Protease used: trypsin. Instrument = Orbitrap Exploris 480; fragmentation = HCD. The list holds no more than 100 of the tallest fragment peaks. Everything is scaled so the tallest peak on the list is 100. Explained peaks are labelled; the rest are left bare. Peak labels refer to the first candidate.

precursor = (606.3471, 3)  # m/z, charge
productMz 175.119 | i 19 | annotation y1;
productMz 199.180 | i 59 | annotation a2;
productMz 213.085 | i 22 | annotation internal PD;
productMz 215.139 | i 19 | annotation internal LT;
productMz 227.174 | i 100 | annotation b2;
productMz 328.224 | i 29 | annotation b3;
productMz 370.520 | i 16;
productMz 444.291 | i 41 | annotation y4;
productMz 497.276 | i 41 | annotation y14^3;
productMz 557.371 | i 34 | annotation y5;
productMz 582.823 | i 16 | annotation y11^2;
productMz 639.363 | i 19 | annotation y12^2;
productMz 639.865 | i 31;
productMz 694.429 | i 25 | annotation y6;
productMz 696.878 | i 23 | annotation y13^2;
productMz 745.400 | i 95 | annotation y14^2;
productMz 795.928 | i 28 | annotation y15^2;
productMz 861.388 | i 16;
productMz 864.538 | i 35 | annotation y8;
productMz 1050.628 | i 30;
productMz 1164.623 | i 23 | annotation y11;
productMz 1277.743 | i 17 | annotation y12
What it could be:
1) ILTPDLNGEGLHIGIVR | 0.99
PTMs: none
Chemical formula: C81H137N23O24
Matched intensity: 87%
Cleavages seen: 10 of 16
Measured neutral mass: 1816.019 Da
Specificity: one end was not made by the enzyme
Order not fixed by the main ion series: N7-E9, G10-L11, G14-V16